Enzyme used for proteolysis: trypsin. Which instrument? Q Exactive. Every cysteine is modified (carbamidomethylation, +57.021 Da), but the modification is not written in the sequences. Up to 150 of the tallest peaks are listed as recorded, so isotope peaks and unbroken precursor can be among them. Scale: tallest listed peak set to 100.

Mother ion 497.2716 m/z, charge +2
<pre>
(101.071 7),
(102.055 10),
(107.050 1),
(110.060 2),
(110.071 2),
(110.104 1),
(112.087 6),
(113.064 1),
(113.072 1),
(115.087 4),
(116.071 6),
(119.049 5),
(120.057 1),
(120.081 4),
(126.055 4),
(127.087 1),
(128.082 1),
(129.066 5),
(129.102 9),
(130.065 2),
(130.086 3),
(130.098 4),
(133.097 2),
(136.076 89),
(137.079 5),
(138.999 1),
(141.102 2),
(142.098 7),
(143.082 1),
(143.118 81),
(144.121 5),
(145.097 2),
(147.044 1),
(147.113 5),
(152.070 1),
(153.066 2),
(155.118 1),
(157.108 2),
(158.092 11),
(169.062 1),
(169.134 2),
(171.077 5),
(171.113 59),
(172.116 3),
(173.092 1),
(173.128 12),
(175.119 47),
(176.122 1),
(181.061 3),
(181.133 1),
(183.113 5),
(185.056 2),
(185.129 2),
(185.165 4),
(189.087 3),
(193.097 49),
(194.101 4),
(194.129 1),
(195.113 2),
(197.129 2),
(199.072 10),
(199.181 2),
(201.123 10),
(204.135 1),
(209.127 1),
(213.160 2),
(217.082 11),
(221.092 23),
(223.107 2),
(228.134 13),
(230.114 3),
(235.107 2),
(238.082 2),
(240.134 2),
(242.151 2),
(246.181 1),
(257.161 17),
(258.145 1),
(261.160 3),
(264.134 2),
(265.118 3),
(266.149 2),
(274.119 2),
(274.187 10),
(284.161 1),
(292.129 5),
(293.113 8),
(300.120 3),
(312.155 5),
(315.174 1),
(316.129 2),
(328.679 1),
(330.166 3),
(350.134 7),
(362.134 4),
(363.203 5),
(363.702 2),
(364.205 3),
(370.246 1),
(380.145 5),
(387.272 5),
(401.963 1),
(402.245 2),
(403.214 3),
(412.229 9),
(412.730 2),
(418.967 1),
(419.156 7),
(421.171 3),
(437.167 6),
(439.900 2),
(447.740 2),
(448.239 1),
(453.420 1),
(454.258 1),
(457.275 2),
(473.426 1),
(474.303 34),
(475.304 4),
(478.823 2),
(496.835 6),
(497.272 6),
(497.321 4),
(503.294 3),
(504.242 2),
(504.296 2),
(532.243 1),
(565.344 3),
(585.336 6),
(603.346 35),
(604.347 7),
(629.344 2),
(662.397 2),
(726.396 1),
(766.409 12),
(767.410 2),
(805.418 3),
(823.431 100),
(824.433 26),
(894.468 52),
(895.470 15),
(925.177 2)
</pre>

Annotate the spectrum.
175.119 (y1), 274.187 (y2), 387.272 (y3), 474.303 (y4), 603.346 (y5), 766.409 (y6), 823.431 (y7), 894.468 (y8), 447.740 (y8²⁺), 171.113 (b2), 228.134 (b3), 157.108 (y1-H2O), 158.092 (y1-NH3), 257.161 (y2-NH3), 370.246 (y3-NH3), 457.275 (y4-NH3), 585.336 (y5-H2O), 805.418 (y7-H2O), 403.214 (y7-H2O²⁺), 143.118 (a2), 497.272 (parent²⁺), 101.071 (int. AG-CO), 129.066 (int. AG), 173.128 (int. SI-CO), 183.113 (int. SI-H2O), 185.165 (int. IV-CO), 189.087 (int. ES-CO), 193.097 (int. GY-CO), 199.072 (int. ES-H2O), 201.123 (int. SI), 213.160 (int. IV), 217.082 (int. ES), 221.092 (int. GY), 265.118 (int. YE-CO), 292.129 (int. AGY), 293.113 (int. YE), 312.155 (int. ESI-H2O), 330.166 (int. ESI), 350.134 (int. GYE), 362.134 (int. YES-H2O), 380.145 (int. YES), 421.171 (int. AGYE), 437.167 (int. GYES), 102.055 (imm E), 112.087 (imm R-NH3), 136.076 (imm Y), 137.079 (imm Y 13C), 144.121 (a2 13C), 172.116 (b2 13C), 176.122 (y1 13C), 194.101 (int. GY-CO 13C), 448.239 (y8²⁺ 13C), 475.304 (y4 13C), 604.347 (y5 13C), 767.410 (y6 13C), 824.433 (y7 13C), 895.470 (y8 13C)

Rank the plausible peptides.
  VAGYESIVR [0.99]

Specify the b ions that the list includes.
b2 and b3.